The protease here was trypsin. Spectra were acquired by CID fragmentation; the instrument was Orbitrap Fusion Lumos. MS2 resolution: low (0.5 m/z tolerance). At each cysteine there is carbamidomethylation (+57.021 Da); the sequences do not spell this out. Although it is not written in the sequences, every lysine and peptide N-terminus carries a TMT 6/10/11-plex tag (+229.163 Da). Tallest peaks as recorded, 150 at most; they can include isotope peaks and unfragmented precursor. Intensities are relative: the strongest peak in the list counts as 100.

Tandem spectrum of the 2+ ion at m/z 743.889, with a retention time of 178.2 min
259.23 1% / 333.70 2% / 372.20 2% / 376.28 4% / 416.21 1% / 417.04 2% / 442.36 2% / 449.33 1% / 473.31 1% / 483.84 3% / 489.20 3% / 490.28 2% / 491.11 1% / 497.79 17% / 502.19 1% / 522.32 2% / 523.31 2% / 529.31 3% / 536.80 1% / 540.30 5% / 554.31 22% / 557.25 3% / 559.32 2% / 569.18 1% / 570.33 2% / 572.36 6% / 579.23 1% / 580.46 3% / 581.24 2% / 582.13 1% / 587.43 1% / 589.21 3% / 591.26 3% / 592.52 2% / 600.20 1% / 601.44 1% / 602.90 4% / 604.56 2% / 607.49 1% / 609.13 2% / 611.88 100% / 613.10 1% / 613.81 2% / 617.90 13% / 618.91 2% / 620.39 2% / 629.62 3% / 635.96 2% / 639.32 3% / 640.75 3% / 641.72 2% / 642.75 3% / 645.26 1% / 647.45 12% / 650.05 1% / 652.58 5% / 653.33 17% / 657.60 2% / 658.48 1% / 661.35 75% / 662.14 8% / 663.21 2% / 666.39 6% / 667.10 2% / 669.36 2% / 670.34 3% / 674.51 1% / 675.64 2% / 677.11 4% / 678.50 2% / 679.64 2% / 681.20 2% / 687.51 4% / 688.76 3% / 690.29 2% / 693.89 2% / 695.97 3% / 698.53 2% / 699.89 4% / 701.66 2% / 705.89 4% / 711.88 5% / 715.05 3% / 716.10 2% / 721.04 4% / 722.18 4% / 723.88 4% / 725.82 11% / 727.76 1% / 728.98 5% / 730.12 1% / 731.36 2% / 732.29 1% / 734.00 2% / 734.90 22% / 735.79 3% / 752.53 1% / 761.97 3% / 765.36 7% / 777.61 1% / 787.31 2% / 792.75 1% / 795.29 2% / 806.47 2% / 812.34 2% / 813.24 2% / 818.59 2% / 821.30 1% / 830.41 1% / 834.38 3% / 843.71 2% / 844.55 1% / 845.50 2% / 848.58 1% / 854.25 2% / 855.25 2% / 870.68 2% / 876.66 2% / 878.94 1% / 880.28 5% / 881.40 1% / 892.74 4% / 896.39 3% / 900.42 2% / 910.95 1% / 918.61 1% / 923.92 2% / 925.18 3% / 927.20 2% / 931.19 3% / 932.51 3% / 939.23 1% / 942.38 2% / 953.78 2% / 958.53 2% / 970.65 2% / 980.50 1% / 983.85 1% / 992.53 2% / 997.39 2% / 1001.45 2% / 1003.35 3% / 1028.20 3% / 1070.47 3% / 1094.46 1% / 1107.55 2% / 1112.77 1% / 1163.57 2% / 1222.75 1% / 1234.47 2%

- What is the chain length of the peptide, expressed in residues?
  It contains 11 residues.

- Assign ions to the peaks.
  529.31 is b(3) +GEL | 666.39 is b(4) +H | 765.36 is b(5) +V | 880.28 is b(6) +D | 497.79 is b(7)++ +N | 1107.55 is b(8) +I | 554.31 is b(8)++ | 611.88 is b(9)++ +D | 661.35 is b(10)++ +V | 589.21 is y(5)-H2O | 734.90 is precursor-H2O++ | 881.40 is b(6) isotope

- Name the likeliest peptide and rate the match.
  GELHVDNIDVF
How sure: 0.99

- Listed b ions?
  b3, b4, b5, b6, b7, b8, b9 and b10.

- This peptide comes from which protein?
  Probable imidazolonepropionase (Amdhd1, D4AAV1), residues 307 to 317 (shared; other genes: 1).

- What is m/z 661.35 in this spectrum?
  The peak at m/z 661.35 is assigned to b(10)++, which represents the first 10 residues (GELHVDNIDV), charge 2+.

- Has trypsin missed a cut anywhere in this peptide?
  Count: 0.